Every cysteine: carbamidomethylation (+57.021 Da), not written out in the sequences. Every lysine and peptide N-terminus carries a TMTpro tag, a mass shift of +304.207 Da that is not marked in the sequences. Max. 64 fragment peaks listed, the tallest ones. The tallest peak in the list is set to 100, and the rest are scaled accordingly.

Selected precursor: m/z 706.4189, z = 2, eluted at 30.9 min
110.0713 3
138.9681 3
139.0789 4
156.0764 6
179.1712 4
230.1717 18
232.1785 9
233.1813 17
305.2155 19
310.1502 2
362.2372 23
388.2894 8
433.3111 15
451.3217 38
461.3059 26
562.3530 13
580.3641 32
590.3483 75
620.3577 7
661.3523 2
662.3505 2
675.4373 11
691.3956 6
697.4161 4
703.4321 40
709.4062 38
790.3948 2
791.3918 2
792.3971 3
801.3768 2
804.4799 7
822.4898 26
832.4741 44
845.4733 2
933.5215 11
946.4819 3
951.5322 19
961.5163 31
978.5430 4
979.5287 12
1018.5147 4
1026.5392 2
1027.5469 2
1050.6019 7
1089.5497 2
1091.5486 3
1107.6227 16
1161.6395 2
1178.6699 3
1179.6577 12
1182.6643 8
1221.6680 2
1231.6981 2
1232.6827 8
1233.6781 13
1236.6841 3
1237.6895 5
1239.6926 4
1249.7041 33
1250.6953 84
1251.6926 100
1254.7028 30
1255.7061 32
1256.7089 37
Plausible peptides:
  GVEIEEK [more likely than not]
  GVELEEK [less likely]
Mass alone cannot separate the I and L versions.
Peak labels (top candidate): y1+ (451.3217), y2+ (580.3641), y3+ (709.4062), y4+ (822.4898), y5+ (951.5322), y6+ (1050.6019), b1+ (362.2372), b2+ (461.3059), b3+ (590.3483), b4+ (703.4321), b5+ (832.4741), b6+ (961.5163), y3-H2O+ (691.3956), y4-H2O+ (804.4799), y5-H2O+ (933.5215), a2+ (433.3111), a3+ (562.3530), a4+ (675.4373), precursor-H2O++ (697.4161), intact tag (305.2155)

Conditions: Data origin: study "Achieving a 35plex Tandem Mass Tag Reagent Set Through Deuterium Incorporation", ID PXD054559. Origin (species): Homo sapiens. Experimental condition: material: cells. The proteins had been digested by trypsin. The spectra were recorded with HCD fragmentation.